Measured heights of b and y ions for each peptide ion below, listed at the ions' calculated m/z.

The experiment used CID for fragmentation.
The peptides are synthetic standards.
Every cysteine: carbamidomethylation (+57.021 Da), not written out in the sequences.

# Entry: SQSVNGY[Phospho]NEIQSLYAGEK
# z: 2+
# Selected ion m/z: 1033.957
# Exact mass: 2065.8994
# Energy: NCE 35
       M/Z       Int.      label
================================
   303.130      0.020       b(3)
   333.177      0.140       y(3)
   402.198      0.030       b(4)
   404.214      0.320       y(4)
   504.772      0.040     y(9)^2
   516.241      0.080       b(5)
   567.277      0.720       y(5)
   569.293      0.020    y(10)^2
   573.263      0.060       b(6)
   680.361      0.250       y(6)
   747.829      0.040    y(12)^2
   767.393      1.000       y(7)
   776.340      0.040    y(13)^2
   816.292      0.160       b(7)
   833.361      0.210    y(14)^2
   882.896      0.260    y(15)^2
   895.452      0.960       y(8)
   926.412      0.560    y(16)^2
   930.335      0.130       b(8)
   990.441      0.170    y(17)^2
  1008.536      0.500       y(9)
  1059.378      0.070       b(9)
  1137.579      0.260      y(10)
  1172.462      0.260      b(10)
  1251.622      0.420      y(11)
  1300.521      0.270      b(11)
  1387.553      0.070      b(12)
  1494.651      0.150      y(12)
  1500.637      0.190      b(13)
  1551.673      0.440      y(13)
  1663.700      0.120      b(14)
  1665.716      0.620      y(14)
  1734.737      0.120      b(15)
  1764.784      0.040      y(15)
  1851.816      0.030      y(16)
  1920.801      0.070      b(17)

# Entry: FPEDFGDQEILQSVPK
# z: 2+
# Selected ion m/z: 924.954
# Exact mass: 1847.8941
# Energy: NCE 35
       M/Z       Int.      label
================================
   343.234      0.110       y(3)
   374.171      0.100       b(3)
   430.266      0.240       y(4)
   489.198      0.370       b(4)
   521.301      0.010     y(9)^2
   558.325      0.220       y(5)
   636.266      0.190       b(5)
   671.409      0.560       y(6)
   680.859      0.020    y(12)^2
   693.288      0.060       b(6)
   738.372      0.010    y(13)^2
   784.493      0.280       y(7)
   802.894      0.090    y(14)^2
   808.315      0.610       b(7)
   851.420      0.480    y(15)^2
   913.535      0.270       y(8)
   936.373      0.060       b(8)
  1041.594      0.660       y(9)
  1065.416      0.310       b(9)
  1156.621      0.250      y(10)
  1178.500      0.520      b(10)
  1213.642      1.000      y(11)
  1291.584      0.310      b(11)
  1360.711      0.650      y(12)
  1419.643      0.200      b(12)
  1475.738      0.370      y(13)
  1506.675      0.090      b(13)
  1604.780      0.190      y(14)
  1605.743      0.520      b(14)
  1702.796      0.010      b(15)

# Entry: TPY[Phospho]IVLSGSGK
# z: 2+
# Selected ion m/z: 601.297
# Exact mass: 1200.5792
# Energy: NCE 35
       M/Z       Int.      label
================================
   199.108      0.030       b(2)
   204.134      0.020       y(2)
   291.166      0.020       y(3)
   348.188      0.080       y(4)
   435.220      0.280       y(5)
   442.137      0.040       b(3)
   548.304      0.280       y(6)
   550.773      1.000    y(10)^2
   555.221      0.140       b(4)
   647.372      0.210       y(7)
   654.290      0.150       b(5)
   760.456      0.130       y(8)
   767.374      0.090       b(6)
   854.406      0.020       b(7)
   998.459      0.010       b(9)
  1003.486      0.210       y(9)
  1055.481      0.010      b(10)
  1100.539      0.020      y(10)

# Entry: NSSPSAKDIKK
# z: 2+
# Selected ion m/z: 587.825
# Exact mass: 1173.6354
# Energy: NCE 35
       M/Z       Int.      label
================================
   202.082      0.173       b(2)
   275.208      0.049       y(2)
   289.114      0.074       b(3)
   386.167      0.037       b(4)
   388.292      0.531       y(3)
   395.245      0.012     y(7)^2
   443.771      0.321     y(8)^2
   487.287      0.444     y(9)^2
   503.319      0.210       y(4)
   514.772      0.198    b(10)^2
   530.803      0.247    y(10)^2
   544.236      0.284       b(6)
   672.331      0.049       b(7)
   702.451      0.012       y(6)
   787.358      0.839       b(8)
   789.483      0.296       y(7)
   886.536      1.000       y(8)
   900.442      0.284       b(9)
   973.568      0.111       y(9)
  1028.537      0.296      b(10)

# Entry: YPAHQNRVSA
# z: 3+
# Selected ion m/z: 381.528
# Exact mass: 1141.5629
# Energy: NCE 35
       M/Z       Int.      label
================================
   261.123      0.020       b(2)
   299.143      0.020     b(5)^2
   337.683      0.040     y(6)^2
   406.212      0.030     y(7)^2
   434.215      0.010     b(7)^2
   441.731      0.160     y(8)^2
   469.219      0.020       b(4)
   490.257      1.000     y(9)^2
   527.265      0.030     b(9)^2
   546.299      0.020       y(5)
   674.358      0.010       y(6)

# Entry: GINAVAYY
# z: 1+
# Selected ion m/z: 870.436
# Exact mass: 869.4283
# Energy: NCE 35
       M/Z       Int.      label
================================
   285.156      0.030       b(3)
   356.193      0.060       b(4)
   455.261      0.180       b(5)
   515.250      0.030       y(4)
   526.298      0.300       b(6)
   586.287      0.020       y(5)
   689.362      1.000       b(7)
   700.330      0.040       y(6)

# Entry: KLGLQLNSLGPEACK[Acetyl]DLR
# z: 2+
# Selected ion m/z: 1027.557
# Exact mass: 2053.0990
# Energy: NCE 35
       M/Z       Int.      label
================================
   288.203      0.010       y(2)
   403.230      0.040       y(3)
   412.292      0.070       b(4)
   540.350      0.020       b(5)
   544.264      0.030     y(9)^2
   573.336      0.030       y(4)
   600.806      0.020    y(10)^2
   625.859      0.020    b(12)^2
   644.322      0.010    y(11)^2
   653.434      0.090       b(6)
   661.377      0.030    b(13)^2
   701.343      0.070    y(12)^2
   733.366      0.080       y(5)
   757.885      0.040    y(13)^2
   767.477      0.080       b(7)
   804.403      0.240       y(6)
   821.914      0.070    y(14)^2
   826.445      0.060    b(15)^2
   854.509      0.080       b(8)
   906.967      0.020    y(16)^2
   933.446      0.050       y(7)
   940.501      0.030    b(17)^2
   963.509      0.280    y(17)^2
   967.594      0.360       b(9)
  1030.499      0.020       y(8)
  1087.520      1.000       y(9)
  1121.668      0.010      b(11)
  1200.604      0.280      y(10)
  1250.710      0.130      b(12)
  1287.636      0.350      y(11)
  1321.747      0.050      b(13)
  1401.679      0.320      y(12)
  1481.778      0.010      b(14)
  1514.763      0.240      y(13)
  1642.822      0.120      y(14)
  1651.884      0.040      b(15)
  1755.906      0.010      y(15)
  1766.911      0.280      b(16)
  1812.927      0.030      y(16)
  1879.995      0.030      b(17)

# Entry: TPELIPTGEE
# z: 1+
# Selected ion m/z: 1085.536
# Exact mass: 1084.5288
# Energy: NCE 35
       M/Z       Int.      label
================================
   328.150      0.010       b(3)
   435.172      0.020       y(4)
   441.234      0.100       b(4)
   532.225      1.000       y(5)
   554.318      0.320       b(5)
   645.309      0.080       y(6)
   752.419      0.030       b(7)
   758.393      0.020       y(7)
   809.440      0.030       b(8)
   887.436      0.020       y(8)
   938.483      0.210       b(9)
   984.488      0.010       y(9)

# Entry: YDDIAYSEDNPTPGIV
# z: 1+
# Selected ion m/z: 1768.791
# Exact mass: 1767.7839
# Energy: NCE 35
       M/Z       Int.      label
================================
   578.246      0.010       b(5)
   583.345      0.110       y(6)
   697.388      0.180       y(7)
   741.309      0.060       b(6)
   812.415      0.040       y(8)
   828.341      0.040       b(7)
   941.457      0.050       y(9)
   957.384      0.040       b(8)
  1028.490      0.360      y(10)
  1072.411      0.100       b(9)
  1186.453      0.630      b(10)
  1191.553      0.220      y(11)
  1262.590      0.130      y(12)
  1283.506      0.070      b(11)
  1384.554      1.000      b(12)
  1481.607      0.040      b(13)
  1490.701      0.030      y(14)
  1538.628      0.140      b(14)
  1605.728      0.020      y(15)
  1651.712      0.980      b(15)

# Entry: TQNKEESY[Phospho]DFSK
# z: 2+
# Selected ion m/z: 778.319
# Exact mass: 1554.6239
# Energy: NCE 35
       M/Z       Int.      label
================================
   230.114      0.100       b(2)
   234.145      0.110       y(2)
   344.156      0.100       b(3)
   381.213      0.530       y(3)
   472.251      0.100       b(4)
   478.176      0.010     y(7)^2
   496.240      0.230       y(4)
   530.703      0.040     b(8)^2
   542.697      0.010     y(8)^2
   588.216      0.040     b(9)^2
   601.294      0.410       b(5)
   606.745      0.160     y(9)^2
   661.750      0.030    b(10)^2
   663.766      1.000    y(10)^2
   705.266      0.060    b(11)^2
   727.795      0.030    y(11)^2
   730.337      0.530       b(6)
   739.270      0.270       y(5)
   817.369      0.090       b(7)
   826.302      0.760       y(6)
   955.344      0.240       y(7)
  1060.398      0.140       b(8)
  1084.387      0.640       y(8)
  1175.425      0.810       b(9)
  1212.482      0.380       y(9)
  1322.494      0.330      b(10)
  1326.525      0.480      y(10)
  1409.526      0.170      b(11)

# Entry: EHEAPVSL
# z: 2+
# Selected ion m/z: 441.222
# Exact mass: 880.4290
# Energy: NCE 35
       M/Z       Int.      label
================================
   132.102      0.100       y(1)
   219.134      0.720       y(2)
   318.202      0.020       y(3)
   375.674      0.250     b(7)^2
   415.255      0.110       y(4)
   467.188      0.100       b(4)
   564.241      0.010       b(5)
   663.310      1.000       b(6)
   750.342      0.480       b(7)

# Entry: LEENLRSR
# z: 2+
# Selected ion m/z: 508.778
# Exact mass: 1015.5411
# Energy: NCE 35
       M/Z       Int.      label
================================
   175.119      0.211       y(1)
   243.134      0.158       b(2)
   262.151      0.123       y(2)
   266.172      0.035     y(4)^2
   323.193      0.526     y(5)^2
   372.177      0.053       b(3)
   378.206      0.228     b(6)^2
   387.714      1.000     y(6)^2
   418.252      0.053       y(3)
   421.722      0.070     b(7)^2
   452.236      0.140     y(7)^2
   486.219      0.246       b(4)
   531.336      0.053       y(4)
   599.304      0.035       b(5)
   645.379      0.053       y(5)
   755.405      0.123       b(6)
   774.422      0.070       y(6)
   842.437      0.123       b(7)

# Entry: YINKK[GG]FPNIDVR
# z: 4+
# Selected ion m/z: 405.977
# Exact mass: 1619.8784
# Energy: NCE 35
       M/Z       Int.      label
================================
   175.119      0.050       y(1)
   195.111      0.030     y(3)^2
   251.653      0.100     y(4)^2
   260.150      0.010     b(4)^2
   274.187      0.510       y(2)
   277.155      0.210       b(2)
   303.504      0.010     b(6)^3
   335.855      0.020     b(7)^3
   357.201      0.270     y(6)^2
   368.205      0.140     y(8)^3
   373.870      0.180     b(8)^3
   381.219      0.070     b(5)^2
   389.214      1.000       y(3)
   391.198      0.130       b(3)
   411.564      0.030     b(9)^3
   430.735      0.040     y(7)^2
   448.918      0.730    y(10)^3
   449.907      0.280    b(10)^3
   454.753      0.050     b(6)^2
   486.612      0.220    y(11)^3
   502.298      0.160       y(4)
   503.279      0.570     b(7)^2
   519.293      0.020       b(4)
   551.804      0.370     y(8)^2
   560.301      0.530     b(8)^2
   616.341      0.040       y(5)
   616.843      0.090     b(9)^2
   674.356      0.010    b(10)^2
   713.394      0.010       y(6)
   908.499      0.010       b(6)